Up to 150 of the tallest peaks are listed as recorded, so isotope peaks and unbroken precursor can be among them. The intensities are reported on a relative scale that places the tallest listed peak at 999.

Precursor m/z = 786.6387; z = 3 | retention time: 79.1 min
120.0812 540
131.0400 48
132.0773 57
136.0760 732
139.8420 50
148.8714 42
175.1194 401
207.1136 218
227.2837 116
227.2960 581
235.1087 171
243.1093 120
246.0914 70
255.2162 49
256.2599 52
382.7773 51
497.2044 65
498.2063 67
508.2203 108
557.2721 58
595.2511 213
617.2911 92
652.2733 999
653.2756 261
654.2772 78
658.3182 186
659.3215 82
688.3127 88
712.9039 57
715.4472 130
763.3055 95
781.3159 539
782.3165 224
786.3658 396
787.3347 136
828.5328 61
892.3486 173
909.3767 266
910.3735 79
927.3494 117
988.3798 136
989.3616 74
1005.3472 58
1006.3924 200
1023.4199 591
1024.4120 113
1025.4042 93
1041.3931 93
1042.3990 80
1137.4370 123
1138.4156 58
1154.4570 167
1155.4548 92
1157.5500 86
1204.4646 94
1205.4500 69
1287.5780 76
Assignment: FSFDGSGNDNYMNQEGSSMDR [0.99]
Mods: none; Elemental formula: C95H136N28O39S2; Matched intensity: 69%; Bond coverage: 12 of 20; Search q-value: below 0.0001; Species: Arabidopsis thaliana; Neutral mass: 2356.894 Da; Stretches of unproven order: F1-S2, F3-D4, G5-D9, S18-D20
Assigned peaks:
652.2733	y6+
136.0760	immonium Y
1023.4199	y9+
120.0812	immonium F
781.3159	y7+
175.1194	y1+
909.3767	y8+
653.2756	y6+ isotope
782.3165	y7+ isotope
207.1136	a2+
595.2511	y5+
1006.3924	y9-NH3+
892.3486	y8-NH3+
235.1087	b2+
1154.4570	y10+
1137.4370	y10-NH3+
243.1093	int. NQ
927.3494	b9+
508.2203	y4+
763.3055	y7-H2O+
1204.4646	b11+
1041.3931	b10+
1155.4548	y10+ isotope
1042.3990	b10+ isotope
910.3735	y8+ isotope
654.2772	y6+ 2nd isotope
246.0914	int. MN
497.2044	b4+

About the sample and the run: Taxon: Arabidopsis thaliana. Protein cleavage by trypsin. Fragmentation by HCD; spectra measured on Orbitrap Exploris 480.